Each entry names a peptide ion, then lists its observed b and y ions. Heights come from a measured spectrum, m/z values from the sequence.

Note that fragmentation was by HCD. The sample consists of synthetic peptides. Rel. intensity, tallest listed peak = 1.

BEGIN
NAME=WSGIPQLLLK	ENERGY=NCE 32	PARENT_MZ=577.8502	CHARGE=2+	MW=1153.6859
	{147.11, 0.059} = y1
	{260.20, 0.063} = y2
	{274.12, 0.167} = b2
	{331.14, 0.190} = b3
	{356.24, 0.174} = y6++
	{373.28, 0.073} = y3
	{412.78, 0.004} = y7++
	{444.22, 0.034} = b4
	{486.36, 0.075} = y4
	{541.28, 0.005} = b5
	{614.42, 0.029} = y5
	{669.34, 0.005} = b6
	{711.48, 1.000} = y6
	{782.42, 0.004} = b7
	{824.56, 0.037} = y7
	{881.58, 0.198} = y8
	{895.50, 0.003} = b8
	{968.61, 0.208} = y9
END

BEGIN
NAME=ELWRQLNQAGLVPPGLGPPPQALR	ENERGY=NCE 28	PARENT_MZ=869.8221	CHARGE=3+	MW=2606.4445
	{175.12, 0.010} = y1
	{243.13, 0.005} = b2
	{389.73, 0.018} = y7++
	{418.24, 0.004} = y8++
	{534.78, 0.021} = b8++
	{551.82, 0.043} = y11++
	{570.30, 0.025} = b9++
	{585.31, 0.012} = b4
	{598.81, 0.149} = b10++
	{600.35, 1.000} = y12++
	{649.88, 0.014} = y13++
	{655.35, 0.049} = b11++
	{681.40, 0.009} = y6
	{704.89, 0.014} = b12++
	{778.46, 0.037} = y7
	{826.46, 0.014} = b6
	{835.48, 0.045} = y8
	{940.50, 0.013} = b7
	{948.56, 0.007} = y9
	{1005.58, 0.011} = y10
	{1068.56, 0.014} = b8
	{1102.64, 0.043} = y11
	{1139.60, 0.011} = b9
	{1196.62, 0.041} = b10
	{1199.69, 0.284} = y12
	{1309.70, 0.036} = b11
	{1408.77, 0.236} = b12
END

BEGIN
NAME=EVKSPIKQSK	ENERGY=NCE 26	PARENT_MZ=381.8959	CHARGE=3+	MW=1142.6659
	{147.11, 0.424} = y1
	{234.14, 0.255} = y2
	{350.72, 0.134} = y6++
	{394.24, 0.345} = y7++
	{458.28, 0.347} = y8++
	{490.30, 1.000} = y4
	{499.29, 0.215} = b9++
	{507.82, 0.205} = y9++
	{541.30, 0.122} = b5
	{603.38, 0.120} = y5
	{700.44, 0.275} = y6
	{787.47, 0.102} = y7
END